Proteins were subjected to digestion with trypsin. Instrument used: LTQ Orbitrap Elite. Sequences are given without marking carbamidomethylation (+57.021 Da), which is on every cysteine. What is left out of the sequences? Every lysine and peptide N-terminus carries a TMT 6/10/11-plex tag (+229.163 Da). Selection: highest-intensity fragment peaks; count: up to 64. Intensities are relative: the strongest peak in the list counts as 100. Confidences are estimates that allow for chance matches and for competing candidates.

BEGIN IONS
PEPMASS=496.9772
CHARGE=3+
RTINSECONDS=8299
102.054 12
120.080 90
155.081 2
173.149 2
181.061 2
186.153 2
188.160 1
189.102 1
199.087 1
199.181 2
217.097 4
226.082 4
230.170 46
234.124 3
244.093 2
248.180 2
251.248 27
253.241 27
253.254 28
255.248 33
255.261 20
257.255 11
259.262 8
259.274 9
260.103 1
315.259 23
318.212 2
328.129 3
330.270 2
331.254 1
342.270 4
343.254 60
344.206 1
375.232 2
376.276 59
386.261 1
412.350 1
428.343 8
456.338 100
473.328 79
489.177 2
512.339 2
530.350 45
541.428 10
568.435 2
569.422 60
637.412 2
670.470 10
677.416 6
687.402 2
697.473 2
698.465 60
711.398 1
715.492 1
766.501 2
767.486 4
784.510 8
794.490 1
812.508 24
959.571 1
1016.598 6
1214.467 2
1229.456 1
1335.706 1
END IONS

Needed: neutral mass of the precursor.
Multiplying (m/z − 1.00728) by 3 gives a neutral mass of 1487.910 Da.

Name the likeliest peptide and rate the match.
ILIENFGPK 0.99

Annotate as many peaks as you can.
- y1, 376.28
- y2, 473.33
- y3, 530.35
- y4, 677.42
- b1, 343.25
- b2, 456.34
- b3, 569.42
- b4, 698.47
- b5, 812.51
- b6, 959.57
- b7, 1016.60
- y3-H2O, 512.34
- b5-H2O, 794.49
- a1, 315.26
- a2, 428.34
- a3, 541.43
- a4, 670.47
- a5, 784.51
- GP internal, 155.08
- EN-H2O internal, 226.08
- EN internal, 244.09
- Imm-E, 102.05
- Imm-F, 120.08
- whole tag, 230.17

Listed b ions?
b1, b2, b3, b4, b5, b6 and b7.

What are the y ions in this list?
y1, y2, y3 and y4.

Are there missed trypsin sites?
Zero missed sites.

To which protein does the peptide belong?
Vitellogenin domain-containing protein (MGAL_10B068583, A0A8B6DJL7), residues 564 to 572.